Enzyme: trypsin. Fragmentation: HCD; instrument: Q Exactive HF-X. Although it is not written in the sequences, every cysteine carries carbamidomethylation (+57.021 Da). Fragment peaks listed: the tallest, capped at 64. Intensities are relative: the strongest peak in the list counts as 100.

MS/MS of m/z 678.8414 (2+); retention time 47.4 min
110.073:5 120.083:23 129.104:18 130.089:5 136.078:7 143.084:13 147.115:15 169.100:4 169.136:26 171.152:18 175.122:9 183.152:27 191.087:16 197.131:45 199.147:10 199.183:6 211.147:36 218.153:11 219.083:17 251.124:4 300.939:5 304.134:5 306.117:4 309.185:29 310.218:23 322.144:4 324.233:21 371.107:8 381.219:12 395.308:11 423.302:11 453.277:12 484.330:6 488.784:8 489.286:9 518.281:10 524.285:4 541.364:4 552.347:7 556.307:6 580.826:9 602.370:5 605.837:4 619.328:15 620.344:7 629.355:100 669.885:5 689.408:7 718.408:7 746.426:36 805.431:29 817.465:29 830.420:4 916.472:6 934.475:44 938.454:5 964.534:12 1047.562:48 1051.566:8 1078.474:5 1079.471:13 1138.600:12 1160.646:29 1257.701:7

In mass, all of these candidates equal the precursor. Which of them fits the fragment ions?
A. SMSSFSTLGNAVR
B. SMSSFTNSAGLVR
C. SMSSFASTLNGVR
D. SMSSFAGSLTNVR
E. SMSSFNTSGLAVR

D (SMSSFAGSLTNVR). Matching b and y ions: 7 for A, 8 for B, 8 for C, 11 for D and 8 for E.

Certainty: 0.99
Fragment assignments: 120.08 (immonium F); 175.12 (y1); 191.09 (a2); 219.08 (b2); 306.12 (b3); 489.29 (y4); 602.37 (y5); 689.41 (y6); 746.43 (y7); 817.47 (y8); 964.53 (y9); 1051.57 (y10); 1138.60 (y11)
Probably mixed in: VPLLESVTHYAK [z=2] - 147.12 (y1); 197.13 (b2); 218.15 (y2); 310.22 (b3); 381.22 (y3); 423.30 (b4); 518.28 (y4); 552.35 (b5); 619.33 (y5); 805.43 (y7); 934.48 (y8); 1047.56 (y9); 1160.65 (y10); 1257.70 (y11)